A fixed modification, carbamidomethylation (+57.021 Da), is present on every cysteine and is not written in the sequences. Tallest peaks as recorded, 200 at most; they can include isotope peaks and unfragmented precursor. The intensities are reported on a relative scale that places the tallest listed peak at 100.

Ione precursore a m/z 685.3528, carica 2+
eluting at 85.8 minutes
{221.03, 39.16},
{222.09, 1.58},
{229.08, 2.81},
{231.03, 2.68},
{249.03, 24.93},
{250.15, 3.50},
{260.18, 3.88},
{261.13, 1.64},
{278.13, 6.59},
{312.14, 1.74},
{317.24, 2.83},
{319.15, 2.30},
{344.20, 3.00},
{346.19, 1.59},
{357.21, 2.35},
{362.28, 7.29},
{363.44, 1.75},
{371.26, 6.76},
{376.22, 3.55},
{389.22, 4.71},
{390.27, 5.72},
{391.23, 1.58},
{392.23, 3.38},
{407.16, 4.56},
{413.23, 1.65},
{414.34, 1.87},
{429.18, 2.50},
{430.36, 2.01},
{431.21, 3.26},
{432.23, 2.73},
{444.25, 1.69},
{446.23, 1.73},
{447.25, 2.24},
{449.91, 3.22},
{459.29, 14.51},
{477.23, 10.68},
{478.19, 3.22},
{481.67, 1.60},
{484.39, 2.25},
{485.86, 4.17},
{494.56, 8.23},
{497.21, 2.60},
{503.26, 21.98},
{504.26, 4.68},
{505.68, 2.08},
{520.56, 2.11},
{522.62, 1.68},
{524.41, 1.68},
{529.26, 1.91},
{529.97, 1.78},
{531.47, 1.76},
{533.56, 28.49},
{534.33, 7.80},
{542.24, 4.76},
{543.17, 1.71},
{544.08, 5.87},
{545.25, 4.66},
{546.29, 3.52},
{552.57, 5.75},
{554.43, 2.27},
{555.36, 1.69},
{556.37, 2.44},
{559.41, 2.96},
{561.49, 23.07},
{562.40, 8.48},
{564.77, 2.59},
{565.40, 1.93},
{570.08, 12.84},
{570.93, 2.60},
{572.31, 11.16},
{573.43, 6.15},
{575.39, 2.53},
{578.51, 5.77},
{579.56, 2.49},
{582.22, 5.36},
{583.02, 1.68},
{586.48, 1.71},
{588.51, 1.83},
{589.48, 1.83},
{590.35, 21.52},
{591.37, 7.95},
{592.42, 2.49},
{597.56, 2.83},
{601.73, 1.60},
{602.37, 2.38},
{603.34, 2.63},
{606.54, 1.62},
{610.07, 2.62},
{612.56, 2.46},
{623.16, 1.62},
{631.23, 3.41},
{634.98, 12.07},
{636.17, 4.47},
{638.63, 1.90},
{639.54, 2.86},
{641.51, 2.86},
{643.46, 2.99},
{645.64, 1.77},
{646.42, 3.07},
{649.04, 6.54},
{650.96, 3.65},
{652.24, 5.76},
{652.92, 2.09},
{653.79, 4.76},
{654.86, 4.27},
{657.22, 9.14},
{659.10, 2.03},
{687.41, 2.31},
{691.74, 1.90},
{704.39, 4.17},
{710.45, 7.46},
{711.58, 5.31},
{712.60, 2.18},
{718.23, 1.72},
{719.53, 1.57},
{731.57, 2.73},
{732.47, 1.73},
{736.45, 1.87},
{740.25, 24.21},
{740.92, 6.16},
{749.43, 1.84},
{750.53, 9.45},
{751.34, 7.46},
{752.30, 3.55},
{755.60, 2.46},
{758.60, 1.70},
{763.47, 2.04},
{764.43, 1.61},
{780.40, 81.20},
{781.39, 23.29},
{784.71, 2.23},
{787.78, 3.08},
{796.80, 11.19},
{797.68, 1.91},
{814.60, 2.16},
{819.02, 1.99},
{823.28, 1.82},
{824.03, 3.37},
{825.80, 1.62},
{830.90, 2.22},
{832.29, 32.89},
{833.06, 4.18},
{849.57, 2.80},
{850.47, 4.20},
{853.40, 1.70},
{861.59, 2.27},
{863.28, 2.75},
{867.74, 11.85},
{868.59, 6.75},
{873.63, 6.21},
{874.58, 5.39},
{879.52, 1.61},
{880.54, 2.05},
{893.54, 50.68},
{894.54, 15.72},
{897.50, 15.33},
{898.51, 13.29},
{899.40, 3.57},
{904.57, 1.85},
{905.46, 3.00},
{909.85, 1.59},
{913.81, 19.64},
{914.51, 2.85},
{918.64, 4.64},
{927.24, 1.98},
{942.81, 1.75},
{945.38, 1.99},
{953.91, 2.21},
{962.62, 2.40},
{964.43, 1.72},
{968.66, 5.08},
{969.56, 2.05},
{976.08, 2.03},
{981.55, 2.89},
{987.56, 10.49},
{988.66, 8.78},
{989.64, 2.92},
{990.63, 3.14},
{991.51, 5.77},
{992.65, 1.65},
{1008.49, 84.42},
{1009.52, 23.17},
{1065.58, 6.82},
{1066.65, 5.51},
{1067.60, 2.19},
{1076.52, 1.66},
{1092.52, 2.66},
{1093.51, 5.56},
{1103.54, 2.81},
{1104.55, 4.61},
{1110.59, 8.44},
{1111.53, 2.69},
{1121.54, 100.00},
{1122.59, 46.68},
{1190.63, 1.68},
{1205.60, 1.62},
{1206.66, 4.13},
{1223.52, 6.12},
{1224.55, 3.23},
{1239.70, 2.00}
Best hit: TFLDLNYNELK, 99%
Mods: none
Precursor mass error: -1.1 ppm
Share of listed intensity explained: 51%
Bond coverage: 10 of 10
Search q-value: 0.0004
Protein: Phenylalanine--tRNA ligase beta subunit (pheT, Q601U6)
Position in protein: 389-399
Protein's organism: Mesomycoplasma hyopneumoniae
Residues the ladder does not order: none
Matched peaks: y(2) 260.18 | y(3) 389.22 | y(4) 503.26 | y(6) 780.40 | y(7) 893.54 | y(8) 1008.49 | y(9) 1121.54 | y(9)²⁺ 561.49 | y(10)²⁺ 634.98 | b(2) 249.03 | b(3) 362.28 | b(4) 477.23 | b(5) 590.35 | b(6) 704.39 | b(8) 981.55 | b(9) 1110.59 | b(10) 1223.52 | y(3)-H2O 371.26 | y(8)-NH3 991.51 | y(9)-H2O 1103.54 | y(9)-NH3 1104.55 | b(3)-H2O 344.20 | b(4)-H2O 459.29 | b(5)-H2O 572.31 | b(9)-H2O 1092.52 | b(9)-NH3 1093.51 | a(2) 221.03 | b(3)+i 363.44 | b(4)+i 478.19 | y(4)+i 504.26 | b(5)+i 591.37 | y(6)+i 781.39 | y(7)+i 894.54 | y(8)-NH3+i 992.65 | y(8)+i 1009.52 | b(9)+i 1111.53 | y(9)+i 1122.59 | b(10)+i 1224.55

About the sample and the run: Species listed for the study: Mesomycoplasma hyopneumoniae 232 and Mycoplasma feriruminatoris. Washed cell pellets lysed in urea or SDS (FASP) buffer, reduced, alkylated, digested with Lys-C then trypsin, C18 desalted; nanoLC C18 120 min gradient on LTQ-Orbitrap Velos Pro, positive DDA top-20 CID. Sample details: strain: 232; material: cells; medium: Hayflick medium without glucose with 0.5% sodium pyruvate; time: 48 h growth. The protease used was trypsin. Instrument and fragmentation method: LTQ Orbitrap Velos, CID. Low-resolution MS/MS; allow 0.5 m/z on fragment masses.